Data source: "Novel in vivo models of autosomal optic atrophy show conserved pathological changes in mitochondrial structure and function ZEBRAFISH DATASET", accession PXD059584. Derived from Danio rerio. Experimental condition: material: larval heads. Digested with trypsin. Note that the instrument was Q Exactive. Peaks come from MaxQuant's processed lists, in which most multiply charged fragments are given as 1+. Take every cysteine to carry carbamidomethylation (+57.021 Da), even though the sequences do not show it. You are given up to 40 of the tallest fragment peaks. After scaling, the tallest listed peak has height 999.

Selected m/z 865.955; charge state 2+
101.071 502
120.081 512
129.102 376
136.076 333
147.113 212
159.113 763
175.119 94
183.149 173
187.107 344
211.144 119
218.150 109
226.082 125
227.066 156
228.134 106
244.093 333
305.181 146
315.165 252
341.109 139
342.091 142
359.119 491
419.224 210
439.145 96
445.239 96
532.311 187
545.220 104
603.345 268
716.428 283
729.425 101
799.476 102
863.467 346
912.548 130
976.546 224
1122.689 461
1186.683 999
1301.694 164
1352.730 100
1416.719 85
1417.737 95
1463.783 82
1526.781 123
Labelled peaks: 101.071: imm Q; 129.102: y1-H2O; 147.113: y1; 159.113: a2; 183.149: int. PL-CO; 187.107: b2; 211.144: int. PL; 218.150: y2; 228.134: int. VQ; 244.093: int. QD; 305.181: y3; 315.165: b3; 359.119: int. QDD; 419.224: y4; 532.311: y5; 545.220: b5; 603.345: y6; 716.428: y7; 863.467: y8; 912.548: y9-CH4SO; 976.546: y9; 1122.689: y11-CH4SO; 1186.683: y11; 1526.781: y14-H2O
Candidate: SVQDDPLLM(+15.99)LALNSAK
Probability correct: 99%
PTMs: oxidation on M9
Intensity explained: 75%
Cleavages seen: 12 of 15
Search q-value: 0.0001
Protein: Nebulin isoform X1 (neb, A0AC58GGB3)
Organism: Danio rerio
Order not shown by the fragments: S1-V2, P6-L7